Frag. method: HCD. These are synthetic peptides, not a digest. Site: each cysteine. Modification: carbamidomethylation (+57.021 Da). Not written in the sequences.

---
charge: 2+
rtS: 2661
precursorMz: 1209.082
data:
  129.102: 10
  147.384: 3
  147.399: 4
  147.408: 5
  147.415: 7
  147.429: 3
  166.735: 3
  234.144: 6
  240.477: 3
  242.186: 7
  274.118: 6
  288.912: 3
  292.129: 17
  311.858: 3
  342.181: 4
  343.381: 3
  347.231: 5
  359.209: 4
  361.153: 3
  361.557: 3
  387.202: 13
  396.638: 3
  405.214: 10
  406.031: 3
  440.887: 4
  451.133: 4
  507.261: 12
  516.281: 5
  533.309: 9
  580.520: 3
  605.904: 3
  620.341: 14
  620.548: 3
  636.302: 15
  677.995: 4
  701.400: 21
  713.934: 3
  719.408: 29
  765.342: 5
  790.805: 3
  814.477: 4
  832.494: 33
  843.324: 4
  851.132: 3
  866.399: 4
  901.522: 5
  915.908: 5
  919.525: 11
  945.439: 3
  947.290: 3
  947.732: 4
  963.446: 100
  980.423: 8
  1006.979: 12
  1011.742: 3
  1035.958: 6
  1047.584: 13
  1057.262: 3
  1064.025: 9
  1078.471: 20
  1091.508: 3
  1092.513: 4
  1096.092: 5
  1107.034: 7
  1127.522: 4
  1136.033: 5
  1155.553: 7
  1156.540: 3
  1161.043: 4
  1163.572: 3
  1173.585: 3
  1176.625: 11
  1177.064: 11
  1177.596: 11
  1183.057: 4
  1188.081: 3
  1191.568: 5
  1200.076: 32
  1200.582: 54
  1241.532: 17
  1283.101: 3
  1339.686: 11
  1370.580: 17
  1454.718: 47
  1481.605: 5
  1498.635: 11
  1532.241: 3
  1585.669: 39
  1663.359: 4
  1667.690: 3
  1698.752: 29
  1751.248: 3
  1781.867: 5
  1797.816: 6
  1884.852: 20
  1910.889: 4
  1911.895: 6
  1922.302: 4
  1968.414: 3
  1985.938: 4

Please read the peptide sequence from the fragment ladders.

From precursor m/z 1209.082 and charge 2+, the neutral mass comes to 2416.149 Da.

Take water plus a proton (19.018) as the start and read the y series from the C-terminus:
y2 234.144: +215.126 = a gap (could be K + S, in either order)
y3 347.231: +113.087 = L/I
y4 507.261: +160.030 = C(+57.02)
y5 636.302: +129.041 = E
y6 765.342: +129.040 = E
y7 866.399: +101.057 = T
y8 963.446: +97.047 = P
y9 1078.471: +115.025 = D
y10 1241.532: +163.061 = Y
y11 1370.580: +129.048 = E
y12 1498.635: +128.055 = Q
y13 1585.669: +87.034 = S
y14 1698.752: +113.083 = L/I
y15 1797.816: +99.064 = V
y16 1884.852: +87.036 = S
MH+ exceeds the last y ion by 532.30, corresponding to a gap, not read here

b series, N-terminal end first, starting from the mass of a proton (1.007):
b(n) 292.129: +291.122 = a gap (could be Q + Y, in either order)
b(n) 405.214: +113.085 = L/I
b(n) 533.309: +128.095 = K
b(n) 620.341: +87.032 = S
b(n) 719.408: +99.067 = V
b(n) 832.494: +113.086 = L/I
b(n) 919.525: +87.031 = S
b(n) 1047.584: +128.059 = Q
b(n) 1176.625: +129.041 = E
b(n) 1339.686: +163.061 = Y
b(n) 1454.718: +115.032 = D
b(n) 1781.867: +327.149 = a gap, not read here

Sequence with mass gaps: [gap 291.122]LKSVLSQEYDPTEECL[gap 215.126]. Mass does not tell L from I, so L stands for either.

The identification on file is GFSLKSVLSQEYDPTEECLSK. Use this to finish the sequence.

GFS weighs 291.122, for the gap of 291.122.
SK weighs 215.127, for the gap of 215.126.
The peptide's calculated mass is 2416.147 Da.

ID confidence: 0.99
Identified fragments: y2 (234.144); y3 (347.231); y4 (507.261); y5 (636.302); y6 (765.342); y7 (866.399); y8 (963.446); y9 (1078.471); y10 (1241.532); y11 (1370.580); y12 (1498.635); y13 (1585.669); y14 (1698.752); y15 (1797.816); y16 (1884.852); y17++ (1006.979); y19++ (1107.034); b3 (292.129); b4 (405.214); b5 (533.309); b6 (620.341); b7 (719.408); b8 (832.494); b9 (919.525); b10 (1047.584); b11 (1176.625); b12 (1339.686); b13 (1454.718); b16 (1781.867); b17 (1910.889); b19++ (1092.513); b20++ (1136.033); y1-H2O (129.102); y8-H2O (945.439); y12-NH3 (1481.605); b3-H2O (274.118); b4-H2O (387.202); b5-NH3 (516.281); b7-H2O (701.400); b8-H2O (814.477); b9-H2O (901.522); b20-NH3++ (1127.522); prec-H2O++ (1200.076); int(LK) (242.186); int(CLS) (361.153); prec-H2O++ iso1 (1200.582); b17 iso1 (1911.895)